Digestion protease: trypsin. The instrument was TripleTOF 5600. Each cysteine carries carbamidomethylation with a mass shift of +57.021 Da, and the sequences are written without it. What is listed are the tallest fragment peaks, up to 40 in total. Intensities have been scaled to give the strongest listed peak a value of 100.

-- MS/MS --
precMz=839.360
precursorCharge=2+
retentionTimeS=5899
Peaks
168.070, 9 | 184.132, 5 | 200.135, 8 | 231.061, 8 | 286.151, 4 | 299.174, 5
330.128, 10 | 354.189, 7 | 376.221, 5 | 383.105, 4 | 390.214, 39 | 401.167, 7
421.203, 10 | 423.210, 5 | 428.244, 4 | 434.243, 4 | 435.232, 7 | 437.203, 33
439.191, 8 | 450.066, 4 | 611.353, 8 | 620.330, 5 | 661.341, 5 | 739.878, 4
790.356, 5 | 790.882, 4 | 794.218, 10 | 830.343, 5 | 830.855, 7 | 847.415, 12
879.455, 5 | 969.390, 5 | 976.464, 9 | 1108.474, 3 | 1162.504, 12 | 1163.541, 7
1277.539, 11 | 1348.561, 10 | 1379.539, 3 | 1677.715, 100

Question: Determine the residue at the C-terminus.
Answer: Residue: lysine (K).

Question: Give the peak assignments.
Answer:
| m/z | ion |
|---|---|
| 376.22 | y4 |
| 661.34 | y7 |
| 847.42 | y9 |
| 976.46 | y10 |
| 1162.50 | y12 |
| 1277.54 | y13 |
| 1348.56 | y14 |
| 231.06 | b2 |
| 330.13 | b3 |
| 401.17 | b4 |
| 830.34 | precursor-18^2+ |
| 830.86 | precursor-17^2+ |

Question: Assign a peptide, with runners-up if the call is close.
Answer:
* DDVADGEEGEDGLTAGK (prob. 99%)

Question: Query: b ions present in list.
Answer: b2, b3 and b4.

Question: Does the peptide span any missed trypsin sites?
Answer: Zero missed sites.

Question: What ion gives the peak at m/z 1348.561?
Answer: Ion y14 is the peak at m/z 1348.561: the last 14 residues (ADGEEGEDGLTAGK), charge 1+.

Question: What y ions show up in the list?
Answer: y4, y7, y9, y10, y12, y13 and y14.